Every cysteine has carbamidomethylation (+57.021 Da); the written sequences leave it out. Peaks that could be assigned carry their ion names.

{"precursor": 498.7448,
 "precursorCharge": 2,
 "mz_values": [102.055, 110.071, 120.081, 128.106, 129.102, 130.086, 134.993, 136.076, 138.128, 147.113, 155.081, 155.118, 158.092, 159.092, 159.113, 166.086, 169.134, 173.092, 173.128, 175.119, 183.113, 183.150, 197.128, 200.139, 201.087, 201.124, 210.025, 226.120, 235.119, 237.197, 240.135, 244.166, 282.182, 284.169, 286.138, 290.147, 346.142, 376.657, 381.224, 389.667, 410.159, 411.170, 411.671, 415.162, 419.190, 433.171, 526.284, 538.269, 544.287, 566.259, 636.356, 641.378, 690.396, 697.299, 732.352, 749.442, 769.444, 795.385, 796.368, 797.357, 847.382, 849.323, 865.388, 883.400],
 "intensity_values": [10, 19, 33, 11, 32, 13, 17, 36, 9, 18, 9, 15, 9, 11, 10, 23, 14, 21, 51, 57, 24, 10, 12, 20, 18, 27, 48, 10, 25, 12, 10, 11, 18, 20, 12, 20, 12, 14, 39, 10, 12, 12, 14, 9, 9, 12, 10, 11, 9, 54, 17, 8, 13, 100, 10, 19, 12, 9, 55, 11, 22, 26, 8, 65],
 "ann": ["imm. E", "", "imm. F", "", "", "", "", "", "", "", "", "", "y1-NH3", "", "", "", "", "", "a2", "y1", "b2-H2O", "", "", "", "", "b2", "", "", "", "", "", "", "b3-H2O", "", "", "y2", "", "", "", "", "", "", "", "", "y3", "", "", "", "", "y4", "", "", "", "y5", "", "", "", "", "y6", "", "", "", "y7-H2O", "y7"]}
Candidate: LSVMFEDR, 99%
Molecular formula: C43H69N11O14S
Intensity explained: 41%
Bond coverage: 7 of 7
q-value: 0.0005
Precursor neutral mass: 995.475 Da
Order not shown by the fragments: none

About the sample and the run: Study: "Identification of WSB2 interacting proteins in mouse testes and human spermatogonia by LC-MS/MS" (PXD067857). The study's record names Homo sapiens and Mus musculus. Sample conditions: material: testis lysate; treatment: control IgG pull-down. The peptides result from digestion with trypsin. The data come from Orbitrap Fusion Lumos. These are deconvoluted peaks, so an ion of higher charge, the precursor included, can appear at its 1+ m/z.